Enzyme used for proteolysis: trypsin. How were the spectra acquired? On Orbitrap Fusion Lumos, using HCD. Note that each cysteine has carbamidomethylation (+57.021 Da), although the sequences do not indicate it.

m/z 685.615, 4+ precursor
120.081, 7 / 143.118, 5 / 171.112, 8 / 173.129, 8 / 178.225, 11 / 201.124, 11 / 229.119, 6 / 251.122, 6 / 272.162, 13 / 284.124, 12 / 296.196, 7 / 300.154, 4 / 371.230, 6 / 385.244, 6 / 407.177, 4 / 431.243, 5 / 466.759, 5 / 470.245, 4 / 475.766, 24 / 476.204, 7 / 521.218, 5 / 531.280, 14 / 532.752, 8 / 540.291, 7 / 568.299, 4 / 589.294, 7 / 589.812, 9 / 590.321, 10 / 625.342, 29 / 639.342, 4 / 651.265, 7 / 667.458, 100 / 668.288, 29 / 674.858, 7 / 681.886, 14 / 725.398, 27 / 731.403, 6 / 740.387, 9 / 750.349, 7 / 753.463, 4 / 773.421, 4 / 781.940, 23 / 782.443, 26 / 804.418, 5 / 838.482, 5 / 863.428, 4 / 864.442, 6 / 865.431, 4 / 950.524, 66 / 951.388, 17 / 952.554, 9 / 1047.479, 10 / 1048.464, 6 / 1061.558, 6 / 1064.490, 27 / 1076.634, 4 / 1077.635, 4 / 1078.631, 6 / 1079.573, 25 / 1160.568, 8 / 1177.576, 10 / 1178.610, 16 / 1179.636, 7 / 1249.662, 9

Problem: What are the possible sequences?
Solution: MFQNFPADLLLSLAVEPLTAHFHK, firm, 99%

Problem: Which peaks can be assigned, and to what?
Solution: y3 431.243 | y4 568.299 | y5 639.342 | y6 740.387 | y8 950.524 | y8++ 475.766 | y9 1079.573 | y9++ 540.291 | y10++ 589.812 | y11 1249.662 | y11++ 625.342 | y12++ 681.886 | y13++ 725.398 | y14++ 781.940 | y15++ 838.482 | y17++ 952.554 | b3 407.177 | b4 521.218 | b5 668.288 | b8 951.388 | b9 1064.490 | b10 1177.576 | y8-H2O++ 466.759 | y9-H2O 1061.558 | y9-H2O++ 531.280 | y14-NH3++ 773.421 | b5-NH3 651.265 | b9-NH3 1047.479 | a2 251.122 | internal-AV-CO 143.118 | internal-AV 171.112 | internal-LS-CO 173.129 | internal-LS 201.124 | internal-DL 229.119 | internal-SLA 272.162 | internal-PAD 284.124 | internal-SLAV 371.230 | internal-LSLA 385.244 | imm F 120.081 | y14++ iso1 782.443